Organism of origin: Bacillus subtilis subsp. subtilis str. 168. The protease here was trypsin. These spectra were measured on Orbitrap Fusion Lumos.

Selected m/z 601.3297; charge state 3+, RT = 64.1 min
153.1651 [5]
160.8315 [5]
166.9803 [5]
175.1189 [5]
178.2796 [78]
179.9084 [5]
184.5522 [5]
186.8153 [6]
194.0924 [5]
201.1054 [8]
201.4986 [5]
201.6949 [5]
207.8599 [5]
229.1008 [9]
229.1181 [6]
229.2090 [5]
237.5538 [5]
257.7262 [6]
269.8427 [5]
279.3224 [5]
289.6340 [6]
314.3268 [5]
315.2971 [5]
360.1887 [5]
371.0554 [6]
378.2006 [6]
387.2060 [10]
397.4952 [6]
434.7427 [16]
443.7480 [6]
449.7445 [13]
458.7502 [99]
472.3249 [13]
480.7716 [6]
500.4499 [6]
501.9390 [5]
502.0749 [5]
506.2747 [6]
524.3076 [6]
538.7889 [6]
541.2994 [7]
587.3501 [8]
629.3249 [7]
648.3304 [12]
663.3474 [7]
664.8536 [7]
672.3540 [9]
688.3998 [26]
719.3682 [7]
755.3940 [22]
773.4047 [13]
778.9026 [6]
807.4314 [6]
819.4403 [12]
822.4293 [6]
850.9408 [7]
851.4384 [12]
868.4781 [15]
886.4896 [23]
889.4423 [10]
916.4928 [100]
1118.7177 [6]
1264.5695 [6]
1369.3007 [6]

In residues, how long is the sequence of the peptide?
The peptide has 16 residues.

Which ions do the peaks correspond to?
175.1189: y1
472.3249: y4
587.3501: y5
688.3998: y6
819.4403: y7
916.4928: y8
458.7502: y8 2+
672.3540: b6
773.4047: b7
387.2060: b7 2+
886.4896: b8
443.7480: b8 2+
449.7445: y8-H2O 2+
755.3940: b7-H2O
378.2006: b7-H2O 2+
868.4781: b8-H2O
434.7427: b8-H2O 2+
201.1054: int. PM-CO
229.1008: int. PM
229.1181: int. VE

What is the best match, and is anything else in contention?
ESKVEVTIPMTDLALR - 99%

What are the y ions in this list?
y1, y4, y5, y6, y7 and y8.